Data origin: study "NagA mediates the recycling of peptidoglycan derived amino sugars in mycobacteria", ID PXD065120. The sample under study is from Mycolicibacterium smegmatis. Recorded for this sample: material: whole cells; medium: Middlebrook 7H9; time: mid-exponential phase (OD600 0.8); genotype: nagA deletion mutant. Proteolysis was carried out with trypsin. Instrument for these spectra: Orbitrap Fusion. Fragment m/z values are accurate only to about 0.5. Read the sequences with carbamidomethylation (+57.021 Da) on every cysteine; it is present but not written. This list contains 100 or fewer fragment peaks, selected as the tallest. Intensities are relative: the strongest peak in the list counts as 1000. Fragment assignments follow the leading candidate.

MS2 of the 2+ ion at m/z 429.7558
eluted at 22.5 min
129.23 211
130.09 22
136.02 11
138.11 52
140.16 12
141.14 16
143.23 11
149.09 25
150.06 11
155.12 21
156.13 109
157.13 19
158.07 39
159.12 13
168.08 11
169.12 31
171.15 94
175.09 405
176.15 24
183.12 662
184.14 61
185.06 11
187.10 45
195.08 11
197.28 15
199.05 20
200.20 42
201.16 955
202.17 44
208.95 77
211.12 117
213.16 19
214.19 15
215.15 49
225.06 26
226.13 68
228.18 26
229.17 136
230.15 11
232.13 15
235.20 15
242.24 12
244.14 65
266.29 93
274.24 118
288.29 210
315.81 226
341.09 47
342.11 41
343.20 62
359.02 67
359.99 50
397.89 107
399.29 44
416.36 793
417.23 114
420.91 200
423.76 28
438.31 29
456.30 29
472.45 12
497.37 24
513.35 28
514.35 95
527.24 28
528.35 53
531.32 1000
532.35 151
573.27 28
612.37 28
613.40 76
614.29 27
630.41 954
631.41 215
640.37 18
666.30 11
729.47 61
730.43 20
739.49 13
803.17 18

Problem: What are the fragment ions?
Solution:
ion	m/z
y1	175.09
y2	288.29
y3	416.36
y4	531.32
y4²⁺	266.29
y5	630.41
y5²⁺	315.81
y6	729.47
b2	229.17
y1-NH3	158.07
y3-NH3	399.29
y4-H2O	513.35
y4-NH3	514.35
y5-H2O	612.37
y5-NH3	613.40
b2-H2O	211.12
a2	201.16
parent-H2O²⁺	420.91
y3 iso1	417.23
y4 iso1	532.35
y5-NH3 iso1	614.29
y5 iso1	631.41
y6 iso1	730.43

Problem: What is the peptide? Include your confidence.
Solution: EVVDKLR - high

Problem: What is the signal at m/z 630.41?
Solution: The peak at m/z 630.41 is assigned to y5, which represents the last 5 residues (VDKLR), charge 1+.

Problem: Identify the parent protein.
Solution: Agmatinase (MSMEI_4349, I7GDH8), residues 223 to 229.

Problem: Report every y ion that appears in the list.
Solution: y1, y2, y3, y4, y5 and y6.

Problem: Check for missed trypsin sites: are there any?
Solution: Cleavage did not occur after K5; the total is 1.